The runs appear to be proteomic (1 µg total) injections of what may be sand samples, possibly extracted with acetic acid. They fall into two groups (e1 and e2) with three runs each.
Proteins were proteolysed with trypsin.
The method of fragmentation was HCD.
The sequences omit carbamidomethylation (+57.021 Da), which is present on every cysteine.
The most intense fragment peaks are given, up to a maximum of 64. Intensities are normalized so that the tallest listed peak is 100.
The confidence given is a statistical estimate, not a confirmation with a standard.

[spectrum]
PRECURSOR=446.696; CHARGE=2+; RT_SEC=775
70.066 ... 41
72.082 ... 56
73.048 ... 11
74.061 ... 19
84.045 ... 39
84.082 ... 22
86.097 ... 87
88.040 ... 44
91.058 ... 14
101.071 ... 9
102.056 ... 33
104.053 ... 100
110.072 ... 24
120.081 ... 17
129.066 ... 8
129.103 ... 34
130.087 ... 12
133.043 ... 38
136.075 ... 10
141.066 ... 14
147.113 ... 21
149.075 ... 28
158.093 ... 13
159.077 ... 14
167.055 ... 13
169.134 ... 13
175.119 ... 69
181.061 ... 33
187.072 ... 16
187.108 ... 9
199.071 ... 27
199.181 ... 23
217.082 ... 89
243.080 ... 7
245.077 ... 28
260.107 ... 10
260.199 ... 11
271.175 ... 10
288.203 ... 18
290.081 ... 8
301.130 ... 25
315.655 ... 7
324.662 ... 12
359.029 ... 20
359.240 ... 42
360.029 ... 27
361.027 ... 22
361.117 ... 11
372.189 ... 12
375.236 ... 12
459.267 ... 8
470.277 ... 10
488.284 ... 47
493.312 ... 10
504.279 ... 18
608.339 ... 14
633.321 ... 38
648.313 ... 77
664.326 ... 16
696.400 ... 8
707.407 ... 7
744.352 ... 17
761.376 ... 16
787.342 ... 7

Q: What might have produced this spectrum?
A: DECEALR
Estimated confidence: 99%

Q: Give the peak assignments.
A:
84.045,Imm-E-H2O
86.097,Imm-L/I
88.040,a1
102.056,Imm-E
133.043,Imm-C(cam)
158.093,y1-NH3
175.119,y1
217.082,a2
245.077,b2
271.175,y2-NH3
288.203,y2
315.655,y5-H2O++
324.662,y5++
359.240,y3
361.117,internal-CEA
470.277,y4-H2O
488.284,y4
648.313,y5

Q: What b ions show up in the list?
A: b2.

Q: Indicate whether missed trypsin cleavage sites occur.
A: No.

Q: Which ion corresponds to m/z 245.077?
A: Identity of m/z 245.077: b2 - the first 2 residues (DE), charge 1+.

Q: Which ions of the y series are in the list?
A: y1, y2, y3, y4 and y5.